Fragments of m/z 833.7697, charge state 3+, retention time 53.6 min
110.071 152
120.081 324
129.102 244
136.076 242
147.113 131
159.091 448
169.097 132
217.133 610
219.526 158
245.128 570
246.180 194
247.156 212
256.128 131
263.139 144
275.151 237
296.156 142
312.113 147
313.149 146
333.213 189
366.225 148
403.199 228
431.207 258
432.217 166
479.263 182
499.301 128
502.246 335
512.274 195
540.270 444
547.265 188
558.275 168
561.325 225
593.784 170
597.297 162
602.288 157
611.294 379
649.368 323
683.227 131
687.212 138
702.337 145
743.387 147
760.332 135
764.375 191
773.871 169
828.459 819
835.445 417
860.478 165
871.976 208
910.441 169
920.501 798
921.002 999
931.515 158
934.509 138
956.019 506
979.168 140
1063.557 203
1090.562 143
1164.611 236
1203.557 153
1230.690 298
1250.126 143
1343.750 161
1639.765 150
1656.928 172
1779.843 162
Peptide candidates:
  ASPFWAPSPSQLNK[Carbamidomethyl]ALWDLSVK: likely
Measured neutral mass: 2498.287 Da
Assignments:
mz,ion
921.002,y16++ isotope
828.459,y14++
920.501,y16++
956.019,y17++
159.091,Imm-W
502.246,int PFWA
120.081,Imm-F
1230.690,y10
431.207,int PFW
129.102,y1-H2O
403.199,b4
561.325,y5
871.976,y15++
246.180,y2
333.213,y3
860.478,y7
1343.750,y11
931.515,y8
313.149,int PSQ
147.113,y1
256.128,b3

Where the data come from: This one is from Prevotella intermedia ATCC 25611 = DSM 20706. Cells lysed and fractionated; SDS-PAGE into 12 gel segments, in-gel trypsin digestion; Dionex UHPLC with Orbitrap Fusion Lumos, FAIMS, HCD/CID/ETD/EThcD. Sample conditions: strain: ATCC 25611. The protease here was trypsin. Instrument = Orbitrap Fusion Lumos.